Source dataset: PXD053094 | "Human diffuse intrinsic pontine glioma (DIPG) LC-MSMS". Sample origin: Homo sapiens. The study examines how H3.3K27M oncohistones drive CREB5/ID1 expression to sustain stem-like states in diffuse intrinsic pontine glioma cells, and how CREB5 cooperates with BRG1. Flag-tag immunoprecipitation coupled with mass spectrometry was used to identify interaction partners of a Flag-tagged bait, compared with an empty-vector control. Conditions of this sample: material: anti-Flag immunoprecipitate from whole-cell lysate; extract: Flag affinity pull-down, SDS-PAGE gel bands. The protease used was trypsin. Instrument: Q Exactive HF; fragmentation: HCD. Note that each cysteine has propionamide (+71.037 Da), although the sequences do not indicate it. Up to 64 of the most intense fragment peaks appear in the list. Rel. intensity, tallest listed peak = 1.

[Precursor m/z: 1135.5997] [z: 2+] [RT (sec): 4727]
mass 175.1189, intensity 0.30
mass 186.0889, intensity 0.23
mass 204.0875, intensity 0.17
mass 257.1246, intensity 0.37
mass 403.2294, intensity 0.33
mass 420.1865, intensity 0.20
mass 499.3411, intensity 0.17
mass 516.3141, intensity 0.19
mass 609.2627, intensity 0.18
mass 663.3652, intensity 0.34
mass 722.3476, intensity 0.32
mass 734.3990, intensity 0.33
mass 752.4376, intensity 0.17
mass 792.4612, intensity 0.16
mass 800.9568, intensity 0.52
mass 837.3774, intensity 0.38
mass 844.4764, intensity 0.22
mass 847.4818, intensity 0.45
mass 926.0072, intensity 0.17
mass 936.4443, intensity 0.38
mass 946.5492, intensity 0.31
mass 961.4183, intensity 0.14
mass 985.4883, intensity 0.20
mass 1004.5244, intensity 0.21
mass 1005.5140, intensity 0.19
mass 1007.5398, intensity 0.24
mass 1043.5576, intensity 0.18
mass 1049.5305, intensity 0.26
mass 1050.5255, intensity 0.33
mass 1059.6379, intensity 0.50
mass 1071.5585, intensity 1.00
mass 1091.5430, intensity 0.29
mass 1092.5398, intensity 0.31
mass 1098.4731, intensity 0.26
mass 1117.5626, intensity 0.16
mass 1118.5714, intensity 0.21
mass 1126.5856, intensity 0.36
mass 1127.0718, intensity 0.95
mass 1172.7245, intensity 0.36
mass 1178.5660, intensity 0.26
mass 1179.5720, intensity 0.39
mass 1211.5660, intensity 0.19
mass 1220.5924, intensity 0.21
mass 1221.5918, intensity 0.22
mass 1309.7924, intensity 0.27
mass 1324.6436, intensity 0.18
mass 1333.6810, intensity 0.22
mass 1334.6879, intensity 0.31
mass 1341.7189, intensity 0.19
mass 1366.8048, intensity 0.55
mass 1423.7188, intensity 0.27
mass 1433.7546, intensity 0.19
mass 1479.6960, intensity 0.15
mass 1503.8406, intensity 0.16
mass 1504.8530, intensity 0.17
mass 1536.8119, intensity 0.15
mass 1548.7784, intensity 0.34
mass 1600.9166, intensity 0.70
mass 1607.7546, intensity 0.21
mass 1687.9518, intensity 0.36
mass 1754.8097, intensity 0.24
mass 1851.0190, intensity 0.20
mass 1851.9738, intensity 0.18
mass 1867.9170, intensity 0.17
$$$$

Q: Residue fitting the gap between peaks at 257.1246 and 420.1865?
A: gap=163.0619; residue=tyrosine (Y); residue mass=163.0633

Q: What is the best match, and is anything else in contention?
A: NAAYYSPHGHILVLAGFGNLR 0.99

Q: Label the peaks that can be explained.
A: 175.1189 [y1], 663.3652 [y6], 734.3990 [y7], 847.4818 [y8], 946.5492 [y9], 1059.6379 [y10], 1172.7245 [y11], 1309.7924 [y12], 1366.8048 [y13], 1503.8406 [y14], 752.4376 [y14²⁺], 1600.9166 [y15], 800.9568 [y15²⁺], 1687.9518 [y16], 844.4764 [y16²⁺], 1851.0190 [y17], 926.0072 [y17²⁺], 1007.5398 [y18²⁺], 186.0889 [b2], 257.1246 [b3], 420.1865 [b4], 961.4183 [b9], 1098.4731 [b10], 1211.5660 [b11], 1324.6436 [b12], 1423.7188 [b13], 1536.8119 [b14], 1126.5856 [precursor-H2O²⁺], 1127.0718 [precursor-NH3²⁺], 1504.8530 [y14 M+1]

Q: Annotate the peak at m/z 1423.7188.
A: m/z 1423.7188 corresponds to b13, i.e. the first 13 residues (NAAYYSPHGHILV), charge 1+.

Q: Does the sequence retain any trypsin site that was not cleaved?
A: Zero missed sites.

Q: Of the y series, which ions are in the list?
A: y1, y6, y7, y8, y9, y10, y11, y12, y13, y14, y15, y16, y17 and y18.

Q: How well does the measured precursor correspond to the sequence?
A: Theory gives m/z 1135.5951; the error is then +4.1 ppm.